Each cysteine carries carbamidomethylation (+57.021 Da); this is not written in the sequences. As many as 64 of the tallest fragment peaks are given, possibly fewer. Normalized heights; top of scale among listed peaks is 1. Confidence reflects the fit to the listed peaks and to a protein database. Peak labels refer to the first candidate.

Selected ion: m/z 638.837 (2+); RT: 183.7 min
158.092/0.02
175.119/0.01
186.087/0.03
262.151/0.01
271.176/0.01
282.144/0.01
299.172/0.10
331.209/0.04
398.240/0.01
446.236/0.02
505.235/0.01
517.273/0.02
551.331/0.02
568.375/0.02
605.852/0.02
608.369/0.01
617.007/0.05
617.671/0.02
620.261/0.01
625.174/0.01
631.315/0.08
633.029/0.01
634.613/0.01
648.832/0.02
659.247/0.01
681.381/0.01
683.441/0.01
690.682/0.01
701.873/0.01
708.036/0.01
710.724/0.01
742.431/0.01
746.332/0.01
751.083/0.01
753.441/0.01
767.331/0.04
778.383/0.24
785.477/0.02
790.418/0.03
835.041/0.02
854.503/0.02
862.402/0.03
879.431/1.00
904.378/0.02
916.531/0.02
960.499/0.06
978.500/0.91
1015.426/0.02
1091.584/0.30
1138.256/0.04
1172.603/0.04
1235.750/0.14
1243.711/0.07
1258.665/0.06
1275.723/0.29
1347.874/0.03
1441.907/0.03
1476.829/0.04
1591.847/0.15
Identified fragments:
| m/z | ion |
|---|---|
| 175.12 | y1 |
| 331.21 | y3 |
| 446.24 | y4 |
| 517.27 | y5 |
| 631.32 | y6 |
| 778.38 | y7 |
| 879.43 | y8 |
| 978.50 | y9 |
| 1091.58 | y10 |
| 186.09 | b2 |
| 299.17 | b3 |
| 398.24 | b4 |
| 862.40 | y8-NH3 |
| 282.14 | b3-NH3 |
| 158.09 | a2 |
| 271.18 | a3 |
Best candidate: NALVTFNADVGR
Chance of being right: 99%
PTMs: none; Formula: C55H89N17O18; Calculated mass: 1275.6571 Da; Share of listed intensity explained: 66%; Bonds covered: 9 of 11; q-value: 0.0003; Protein: Outer envelope pore protein 37, chloroplastic (LOC112277960, A0A2K1ICQ5); Location: 84-95; Protein's organism: Physcomitrium patens; Observed mass: 1275.659 Da; Order not fixed by the main ion series: N1-A2, V10-G11

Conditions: The sample analysed here came from Physcomitrium patens. The digesting enzyme was trypsin. What were the spectra measured on? LTQ Orbitrap Velos.